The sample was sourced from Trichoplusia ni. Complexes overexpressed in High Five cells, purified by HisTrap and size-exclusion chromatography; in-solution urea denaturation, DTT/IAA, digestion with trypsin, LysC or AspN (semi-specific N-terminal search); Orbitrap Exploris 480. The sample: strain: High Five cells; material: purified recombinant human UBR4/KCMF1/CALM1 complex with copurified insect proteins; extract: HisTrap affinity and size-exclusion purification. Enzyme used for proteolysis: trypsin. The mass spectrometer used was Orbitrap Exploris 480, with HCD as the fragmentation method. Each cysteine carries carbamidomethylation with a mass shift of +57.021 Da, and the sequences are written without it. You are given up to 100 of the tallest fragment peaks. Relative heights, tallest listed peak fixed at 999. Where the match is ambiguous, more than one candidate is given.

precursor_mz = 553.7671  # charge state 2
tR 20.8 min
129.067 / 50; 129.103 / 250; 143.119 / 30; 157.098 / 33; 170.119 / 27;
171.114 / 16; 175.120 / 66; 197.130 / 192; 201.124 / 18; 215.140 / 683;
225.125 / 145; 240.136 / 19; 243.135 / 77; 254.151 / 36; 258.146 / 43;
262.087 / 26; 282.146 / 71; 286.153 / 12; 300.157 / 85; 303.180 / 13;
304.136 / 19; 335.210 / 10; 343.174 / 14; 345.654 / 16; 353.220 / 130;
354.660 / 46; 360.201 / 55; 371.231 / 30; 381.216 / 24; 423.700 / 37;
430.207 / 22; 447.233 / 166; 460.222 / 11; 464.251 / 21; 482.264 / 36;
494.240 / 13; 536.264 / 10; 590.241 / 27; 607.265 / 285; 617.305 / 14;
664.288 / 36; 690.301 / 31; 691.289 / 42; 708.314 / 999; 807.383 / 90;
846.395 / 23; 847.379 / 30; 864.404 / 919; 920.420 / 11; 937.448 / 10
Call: EIGVTCSGQR (99%)
Elemental formula: C43H75N15O17S | Monoisotopic mass: 1105.5186 Da | Precursor error: +0.9 ppm | Matched intensity: 89% | Protein's organism: Trichoplusia ni | Precursor neutral mass: 1105.520 Da
Assignments: y(1) = 175.12, y(2) = 303.18, y(3) = 360.20, y(4) = 447.23, y(5) = 607.27, y(5)^2+ = 304.14, y(6) = 708.31, y(6)^2+ = 354.66, y(7) = 807.38, y(8) = 864.40, b(2) = 243.14, b(3) = 300.16, y(2)-NH3 = 286.15, y(3)-NH3 = 343.17, y(4)-NH3 = 430.21, y(5)-NH3 = 590.24, y(6)-H2O = 690.30, y(6)-NH3 = 691.29, y(6)-H2O^2+ = 345.65, y(8)-H2O = 846.40, y(8)-NH3 = 847.38, y(8)-H2O^2+ = 423.70, b(2)-H2O = 225.13, b(3)-H2O = 282.15, b(4)-H2O = 381.22, b(5)-H2O = 482.26, a(2) = 215.14, GV-CO internal = 129.10, IG-CO internal = 143.12, GV internal = 157.10, IG internal = 171.11, VT internal = 201.12, GVT-H2O internal = 240.14, GVT internal = 258.15, TC internal = 262.09, IGVT internal = 371.23